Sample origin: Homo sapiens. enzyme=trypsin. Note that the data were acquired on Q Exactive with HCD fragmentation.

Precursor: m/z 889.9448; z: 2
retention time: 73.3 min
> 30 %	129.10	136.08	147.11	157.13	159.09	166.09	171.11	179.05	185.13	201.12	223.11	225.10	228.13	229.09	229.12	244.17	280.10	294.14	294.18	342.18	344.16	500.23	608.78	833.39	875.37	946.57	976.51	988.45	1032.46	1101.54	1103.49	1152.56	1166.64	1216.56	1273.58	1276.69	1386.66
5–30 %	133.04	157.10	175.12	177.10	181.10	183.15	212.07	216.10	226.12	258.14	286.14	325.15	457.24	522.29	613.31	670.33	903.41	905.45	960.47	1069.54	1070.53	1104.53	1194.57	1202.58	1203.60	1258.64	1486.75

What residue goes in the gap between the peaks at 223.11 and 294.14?
A residue mass of 71.04, that of alanine (A), matches the observed gap of 71.03.

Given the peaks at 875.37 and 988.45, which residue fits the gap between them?
The two peaks differ by 113.08; this matches leucine or isoleucine (L/I), residue mass 113.08.

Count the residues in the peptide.
Length: 16 residues.

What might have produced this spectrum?
IAEYM(ox)NHLIDIGVAGF
Probability correct: 0.99

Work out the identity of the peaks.
136.08  Imm-Y
157.13  a2
166.09  y1
185.13  b2
223.11  y2
228.13  GVA internal
286.14  DIG internal
294.14  y3
608.78  b10²⁺
833.39  y15²⁺
875.37  b7
988.45  b8
1101.54  b9
1152.56  b10-CH4SO
1216.56  b10
1386.66  b12

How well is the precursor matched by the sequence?
Error +2.3 ppm vs. calculated m/z 889.9427.

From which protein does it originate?
Pancreatic alpha-amylase (AMY2A, P04746), residues 194 to 209 (not unique: other genes encoding it, 2).

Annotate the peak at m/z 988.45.
Peak m/z 988.45 -> b8: the first 8 residues (IAEYMNHL), charge 1+.

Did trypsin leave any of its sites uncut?
None present.